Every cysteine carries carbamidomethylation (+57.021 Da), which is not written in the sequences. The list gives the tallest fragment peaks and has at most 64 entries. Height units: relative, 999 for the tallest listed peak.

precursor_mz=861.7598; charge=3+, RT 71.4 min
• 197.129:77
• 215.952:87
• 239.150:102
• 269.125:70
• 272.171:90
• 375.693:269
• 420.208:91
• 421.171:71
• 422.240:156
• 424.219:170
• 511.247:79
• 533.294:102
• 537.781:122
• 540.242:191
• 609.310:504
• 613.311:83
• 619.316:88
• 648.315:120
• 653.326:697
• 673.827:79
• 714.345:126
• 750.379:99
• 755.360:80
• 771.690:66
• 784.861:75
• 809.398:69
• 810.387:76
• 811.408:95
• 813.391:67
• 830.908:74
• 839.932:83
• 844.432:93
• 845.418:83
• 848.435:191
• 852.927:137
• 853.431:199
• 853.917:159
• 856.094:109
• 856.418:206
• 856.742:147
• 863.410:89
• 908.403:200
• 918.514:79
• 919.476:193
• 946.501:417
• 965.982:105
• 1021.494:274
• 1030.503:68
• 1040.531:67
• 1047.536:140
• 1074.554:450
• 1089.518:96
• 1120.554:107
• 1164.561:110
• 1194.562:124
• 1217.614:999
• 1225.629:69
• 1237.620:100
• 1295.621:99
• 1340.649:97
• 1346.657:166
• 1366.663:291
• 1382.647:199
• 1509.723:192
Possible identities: no confident match

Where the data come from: In terms of species, the sample is from Mus musculus. Recorded for this sample: strain: C57BL/6; material: jejunum enterocytes. Protein cleavage by trypsin. Peptide fragmentation: HCD.